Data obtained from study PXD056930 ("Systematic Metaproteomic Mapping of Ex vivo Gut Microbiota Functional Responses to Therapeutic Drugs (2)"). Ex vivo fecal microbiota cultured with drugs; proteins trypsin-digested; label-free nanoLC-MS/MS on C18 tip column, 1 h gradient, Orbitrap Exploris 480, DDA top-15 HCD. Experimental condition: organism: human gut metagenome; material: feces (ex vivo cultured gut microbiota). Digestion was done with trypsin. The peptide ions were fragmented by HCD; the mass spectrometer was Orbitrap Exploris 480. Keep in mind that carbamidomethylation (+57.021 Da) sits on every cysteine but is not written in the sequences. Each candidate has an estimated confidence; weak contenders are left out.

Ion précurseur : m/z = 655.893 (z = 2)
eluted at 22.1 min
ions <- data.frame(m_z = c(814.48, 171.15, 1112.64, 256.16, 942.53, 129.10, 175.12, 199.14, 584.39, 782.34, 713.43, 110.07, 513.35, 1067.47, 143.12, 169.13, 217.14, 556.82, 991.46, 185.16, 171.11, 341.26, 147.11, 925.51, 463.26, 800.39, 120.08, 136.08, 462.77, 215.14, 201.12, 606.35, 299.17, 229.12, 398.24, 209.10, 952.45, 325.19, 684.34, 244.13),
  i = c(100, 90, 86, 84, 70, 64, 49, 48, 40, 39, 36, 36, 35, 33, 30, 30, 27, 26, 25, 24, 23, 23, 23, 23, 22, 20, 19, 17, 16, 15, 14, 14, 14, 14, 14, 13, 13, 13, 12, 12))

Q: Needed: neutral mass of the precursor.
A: 1309.771 Da, calculated as (m/z − 1.00728) × 2.

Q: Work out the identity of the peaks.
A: 814.48 -> y7, 171.15 -> a2, 1112.64 -> y10, 256.16 -> b3, 942.53 -> y8, 175.12 -> y1, 199.14 -> b2, 584.39 -> y5, 713.43 -> y6, 513.35 -> y4, 143.12 -> internal GL-CO, 556.82 -> y10 2+, 171.11 -> internal GL, 925.51 -> y8-NH3, 463.26 -> y8-NH3 2+, 462.77 -> y8-H2O 2+, 606.35 -> y11 2+, 299.17 -> internal GLQ, 398.24 -> internal VGLQ

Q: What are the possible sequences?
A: {"VVGLQTEAPLKR": "99%"}

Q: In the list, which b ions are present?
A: b2 and b3.

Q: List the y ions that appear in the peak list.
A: y1, y4, y5, y6, y7, y8, y10 and y11.

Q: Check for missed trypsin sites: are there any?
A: Uncut after K11; total 1.

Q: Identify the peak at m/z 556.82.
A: m/z 556.82 corresponds to y10 2+, i.e. the last 10 residues (GLQTEAPLKR), charge 2+.